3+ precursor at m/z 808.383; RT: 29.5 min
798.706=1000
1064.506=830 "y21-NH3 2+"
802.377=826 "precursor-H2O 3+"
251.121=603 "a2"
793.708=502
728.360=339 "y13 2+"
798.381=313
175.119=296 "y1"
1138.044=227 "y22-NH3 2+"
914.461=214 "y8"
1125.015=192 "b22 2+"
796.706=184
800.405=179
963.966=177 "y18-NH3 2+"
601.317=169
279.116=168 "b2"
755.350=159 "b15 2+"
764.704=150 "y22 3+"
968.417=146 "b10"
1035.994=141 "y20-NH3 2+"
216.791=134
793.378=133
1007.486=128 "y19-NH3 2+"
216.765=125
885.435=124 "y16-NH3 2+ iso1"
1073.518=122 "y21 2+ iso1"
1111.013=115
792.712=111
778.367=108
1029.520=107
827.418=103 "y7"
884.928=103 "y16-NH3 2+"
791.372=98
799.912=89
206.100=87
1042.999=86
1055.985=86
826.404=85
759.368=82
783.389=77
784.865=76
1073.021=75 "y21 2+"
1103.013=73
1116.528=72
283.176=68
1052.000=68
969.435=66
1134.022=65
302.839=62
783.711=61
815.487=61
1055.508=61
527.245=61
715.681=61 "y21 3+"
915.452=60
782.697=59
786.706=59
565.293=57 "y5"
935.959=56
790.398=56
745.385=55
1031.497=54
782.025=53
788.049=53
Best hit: MFGGSGTSSRPSSNRSYVTTSTR
Match confidence: 0.90
Competing matches: none close
Mods: none
Formula: C98H159N33O37S
Theoretical neutral mass: 2422.1295 Da
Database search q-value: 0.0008
Residues the ladder does not order: G3-R10, P11-R15, Y17-V18, T19-T22

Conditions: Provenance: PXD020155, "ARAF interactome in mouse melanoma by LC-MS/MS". Organism of origin: Mus musculus. Experimental condition: strain: NRAS-mutated mouse melanoma cells; material: cultured melanoma cells; medium: HAM F-12 with 10% fetal bovine serum; extract: anti-ARAF immunoprecipitation, on-bead tryptic digest. Cleaved with trypsin. Fragmentation by HCD; spectra measured on Q Exactive HF-X.